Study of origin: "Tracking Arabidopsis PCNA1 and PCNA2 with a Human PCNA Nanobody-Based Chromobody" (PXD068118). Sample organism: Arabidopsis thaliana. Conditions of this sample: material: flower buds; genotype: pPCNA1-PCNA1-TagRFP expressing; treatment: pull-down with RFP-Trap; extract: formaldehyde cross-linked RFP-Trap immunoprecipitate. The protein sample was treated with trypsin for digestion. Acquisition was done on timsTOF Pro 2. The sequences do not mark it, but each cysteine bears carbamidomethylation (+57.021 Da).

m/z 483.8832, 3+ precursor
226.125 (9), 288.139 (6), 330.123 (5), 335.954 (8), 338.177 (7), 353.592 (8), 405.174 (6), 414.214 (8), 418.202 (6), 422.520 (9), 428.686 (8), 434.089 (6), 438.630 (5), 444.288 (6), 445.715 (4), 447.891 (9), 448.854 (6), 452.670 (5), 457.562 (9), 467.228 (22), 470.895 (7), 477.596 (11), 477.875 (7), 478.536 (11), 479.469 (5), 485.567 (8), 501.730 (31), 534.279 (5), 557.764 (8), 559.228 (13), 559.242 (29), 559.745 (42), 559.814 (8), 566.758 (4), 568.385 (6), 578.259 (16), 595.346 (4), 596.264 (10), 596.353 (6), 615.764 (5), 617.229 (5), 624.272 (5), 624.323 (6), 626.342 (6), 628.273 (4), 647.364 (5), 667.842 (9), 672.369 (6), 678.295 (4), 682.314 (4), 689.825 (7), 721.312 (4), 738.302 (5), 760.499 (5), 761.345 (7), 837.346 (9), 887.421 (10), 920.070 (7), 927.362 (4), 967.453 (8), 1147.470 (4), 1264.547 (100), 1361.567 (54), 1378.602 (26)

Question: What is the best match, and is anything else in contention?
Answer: ANFN[+0.9840]DKYEEYR [95%]

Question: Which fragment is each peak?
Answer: 338.177 = y2, 467.228 = y3, 477.875 = parent-18^3, 501.730 = y7^2, 559.242 = y8^2, 578.259 = y4-18, 596.264 = y4, 624.272 = y9-17^2, 837.346 = b7-17, 887.421 = y6, 1264.547 = y9, 1361.567 = y10-17, 1378.602 = y10

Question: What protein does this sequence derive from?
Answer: Large ribosomal subunit protein eL8z (RPL7AA, P49692), residues 215 to 225; number of other genes with the same peptide: 5.

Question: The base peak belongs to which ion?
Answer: Peak at m/z 1264.547, assigned y9: the last 9 residues (FNDKYEEYR), charge 1+.

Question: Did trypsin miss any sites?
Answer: No cut occurred after K6, so the count is 1.